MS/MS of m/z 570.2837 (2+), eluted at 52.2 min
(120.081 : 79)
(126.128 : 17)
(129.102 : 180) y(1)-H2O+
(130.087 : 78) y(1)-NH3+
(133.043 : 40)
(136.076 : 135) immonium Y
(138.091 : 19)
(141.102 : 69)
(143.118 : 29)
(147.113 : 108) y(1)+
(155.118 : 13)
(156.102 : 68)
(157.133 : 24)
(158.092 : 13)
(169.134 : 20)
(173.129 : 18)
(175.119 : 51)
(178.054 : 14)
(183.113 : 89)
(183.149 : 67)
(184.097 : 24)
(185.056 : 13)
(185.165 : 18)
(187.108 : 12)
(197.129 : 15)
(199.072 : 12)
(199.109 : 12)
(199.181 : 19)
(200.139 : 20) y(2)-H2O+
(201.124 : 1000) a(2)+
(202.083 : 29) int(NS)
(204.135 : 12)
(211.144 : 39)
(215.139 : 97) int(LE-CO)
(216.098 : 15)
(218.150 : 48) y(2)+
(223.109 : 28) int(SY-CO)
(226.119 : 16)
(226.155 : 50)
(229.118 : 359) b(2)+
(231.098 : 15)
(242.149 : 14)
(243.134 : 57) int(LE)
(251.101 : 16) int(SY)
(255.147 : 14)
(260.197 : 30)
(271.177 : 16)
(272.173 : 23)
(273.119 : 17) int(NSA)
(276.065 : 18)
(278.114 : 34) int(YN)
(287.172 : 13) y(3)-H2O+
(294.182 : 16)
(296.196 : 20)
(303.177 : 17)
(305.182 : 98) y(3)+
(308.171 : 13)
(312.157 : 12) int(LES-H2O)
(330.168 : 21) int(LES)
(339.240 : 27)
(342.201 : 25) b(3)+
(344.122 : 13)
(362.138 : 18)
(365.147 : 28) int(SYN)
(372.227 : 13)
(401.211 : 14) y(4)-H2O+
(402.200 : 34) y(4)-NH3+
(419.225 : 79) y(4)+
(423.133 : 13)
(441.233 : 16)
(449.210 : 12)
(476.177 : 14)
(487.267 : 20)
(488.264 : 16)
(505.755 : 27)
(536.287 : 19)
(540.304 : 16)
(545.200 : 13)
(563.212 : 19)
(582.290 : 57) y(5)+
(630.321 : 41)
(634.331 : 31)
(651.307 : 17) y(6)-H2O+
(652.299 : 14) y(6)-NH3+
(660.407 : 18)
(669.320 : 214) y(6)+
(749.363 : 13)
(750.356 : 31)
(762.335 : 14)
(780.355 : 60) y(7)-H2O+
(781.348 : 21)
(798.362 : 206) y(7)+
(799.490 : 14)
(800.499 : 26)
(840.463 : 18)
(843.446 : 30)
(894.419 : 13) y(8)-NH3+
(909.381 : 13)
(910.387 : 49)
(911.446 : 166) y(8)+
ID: DLLESYNSAK 0.99
Mods: none
Calculated monoisotopic mass: 1138.5506 Da
Bond coverage: 8 of 9
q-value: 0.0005
Observed mass: 1138.553 Da
Order not fixed by the main ion series: D1-L2

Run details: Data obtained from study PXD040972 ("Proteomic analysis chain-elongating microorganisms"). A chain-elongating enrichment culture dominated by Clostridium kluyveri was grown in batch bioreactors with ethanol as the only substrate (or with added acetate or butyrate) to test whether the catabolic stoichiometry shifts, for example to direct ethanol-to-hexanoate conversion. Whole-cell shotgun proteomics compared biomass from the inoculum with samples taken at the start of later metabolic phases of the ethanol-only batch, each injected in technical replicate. Conditions of this sample: organism: Clostridium kluyveri-dominated enrichment culture; material: cell pellet; medium: mineral medium. The proteins were cleaved with trypsin. Note that the data were acquired on Q Exactive with HCD fragmentation.